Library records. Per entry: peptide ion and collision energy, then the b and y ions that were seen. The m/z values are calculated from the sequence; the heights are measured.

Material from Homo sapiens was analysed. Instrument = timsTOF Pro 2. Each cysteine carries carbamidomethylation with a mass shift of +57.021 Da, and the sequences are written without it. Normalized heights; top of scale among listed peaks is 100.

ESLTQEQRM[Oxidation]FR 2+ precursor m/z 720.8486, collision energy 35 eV
[688.315,100] = b6
[625.324,93] = y4
[330.166,87] = b3
[753.382,87] = y5
[1111.531,54] = y8
[882.425,38] = y6
[217.082,25] = b2
[816.373,25] = b7
[1266.578,25] = b10
[559.272,24] = b5

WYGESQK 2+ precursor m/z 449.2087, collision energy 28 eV
[548.267,100] = y5
[491.246,42] = y4
[711.331,41] = y6
[362.203,35] = y3
[275.171,22] = y2

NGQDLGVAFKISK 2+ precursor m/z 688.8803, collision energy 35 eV
[300.130,100] = b3
[849.519,97] = y8
[1077.630,87] = y10
[962.603,84] = y9
[528.241,76] = b5
[347.229,65] = y3
[415.157,58] = b4
[585.263,57] = b6
[693.429,51] = y6
[755.368,46] = b8
[475.324,42] = y4
[1143.616,42] = b11
[1205.689,29] = y11
[622.392,25] = y5
[792.498,15] = y7
[684.331,14] = b7

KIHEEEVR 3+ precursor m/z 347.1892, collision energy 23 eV
[661.315,100] = y5
[399.691,57] = y6^2
[403.230,49] = y3
[532.273,44] = y4
[456.233,25] = y7^2
[274.187,24] = y2
[798.374,16] = y6
[379.245,9] = b3
[383.690,7] = b6^2
[766.373,7] = b6
[319.169,6] = b5^2
[508.288,6] = b4

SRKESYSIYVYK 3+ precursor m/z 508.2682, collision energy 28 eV
[572.308,100] = y4
[409.245,98] = y3
[588.310,94] = b5
[476.248,79] = b8^2
[310.176,68] = y2
[294.659,66] = b5^2
[685.392,63] = y5
[286.658,59] = y4^2
[772.424,58] = y6
[838.405,55] = b7
[419.706,53] = b7^2
[376.190,48] = b6^2
[951.489,44] = b8
[244.140,42] = b2
[640.332,34] = y10^2
[557.780,32] = b9^2
[718.383,28] = y11^2
[607.314,27] = b10^2
[688.846,27] = b11^2
[1022.519,25] = y8
[935.487,23] = y7
[1114.553,22] = b9
[372.235,20] = b3
[501.278,17] = b4
[1151.562,16] = y9
[751.373,13] = b6

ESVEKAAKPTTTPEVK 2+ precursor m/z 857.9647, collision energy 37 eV
[872.472,100] = y8
[1469.748,75] = b14
[445.193,47] = b4
[715.362,47] = b7
[472.277,43] = y4
[674.372,42] = y6
[1142.642,35] = y11
[1000.567,25] = y9
[1142.605,24] = b11
[1071.604,21] = y10
[644.325,10] = b6
[843.457,10] = b8

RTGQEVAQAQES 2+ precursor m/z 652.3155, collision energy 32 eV
[671.347,100] = b6
[941.480,78] = b9
[434.188,61] = y4
[562.247,60] = y5
[633.284,53] = y6
[1069.538,51] = b10
[572.279,46] = b5
[732.352,42] = y7
[742.384,42] = b7
[363.151,39] = y3
[870.443,35] = b8